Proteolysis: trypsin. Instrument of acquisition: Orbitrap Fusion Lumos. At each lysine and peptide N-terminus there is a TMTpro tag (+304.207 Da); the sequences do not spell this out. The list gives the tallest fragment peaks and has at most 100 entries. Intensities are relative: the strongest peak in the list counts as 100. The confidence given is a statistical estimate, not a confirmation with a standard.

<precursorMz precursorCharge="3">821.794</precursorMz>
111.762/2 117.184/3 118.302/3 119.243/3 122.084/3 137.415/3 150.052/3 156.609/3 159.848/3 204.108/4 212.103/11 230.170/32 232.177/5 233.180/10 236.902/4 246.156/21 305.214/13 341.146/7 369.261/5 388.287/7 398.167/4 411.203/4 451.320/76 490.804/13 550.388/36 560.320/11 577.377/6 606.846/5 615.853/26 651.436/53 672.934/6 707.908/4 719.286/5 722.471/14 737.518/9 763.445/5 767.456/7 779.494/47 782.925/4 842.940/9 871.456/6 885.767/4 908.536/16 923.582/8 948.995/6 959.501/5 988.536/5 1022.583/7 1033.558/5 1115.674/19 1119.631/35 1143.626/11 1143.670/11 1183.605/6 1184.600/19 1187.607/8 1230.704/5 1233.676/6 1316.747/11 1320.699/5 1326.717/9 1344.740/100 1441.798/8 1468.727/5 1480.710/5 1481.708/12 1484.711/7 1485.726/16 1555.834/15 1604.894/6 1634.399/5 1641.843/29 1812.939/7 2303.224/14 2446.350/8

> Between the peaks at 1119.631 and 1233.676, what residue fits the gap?
The step is 114.045; asparagine (N) has residue mass 114.043 and matches it.

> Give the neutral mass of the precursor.
Neutral mass: 2462.360 Da; formula: (m/z − 1.00728) × 3.

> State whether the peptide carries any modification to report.
No modification to report.

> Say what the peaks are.
int NP (212.103), intact tag (305.214), int PNE (341.146), b1++ (369.261), int PNEG (398.167), y1 (451.320), b4++ (490.804), y2 (550.388), y8++ (560.320), b6-H2O++ (606.846), b6++ (615.853), y3 (651.436), y4 (722.471), b1 (737.518), y5 (779.494), b10++ (842.940), b11++ (871.456), y6 (908.536), b3 (923.582), y7 (1022.583), a5 (1115.674), y8 (1119.631), b5 (1143.670), b6 (1230.704), y9 (1233.676), a7 (1316.747), y10 (1320.699), b7-H2O (1326.717), b7 (1344.740), b8 (1441.798), b9 (1555.834), b12 (1812.939)

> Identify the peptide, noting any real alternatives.
KGEGYSNPNEGATVK, very high

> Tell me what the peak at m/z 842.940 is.
The ion observed at m/z 842.940 is b10++. It represents the first 10 residues (KGEGYSNPNE), charge 2+.

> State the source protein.
Peptidyl-prolyl cis-trans isomerase FKBP5 (Fkbp5, Q64378), residues 155 to 169.

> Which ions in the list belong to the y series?
y1, y2, y3, y4, y5, y6, y7, y8, y9 and y10.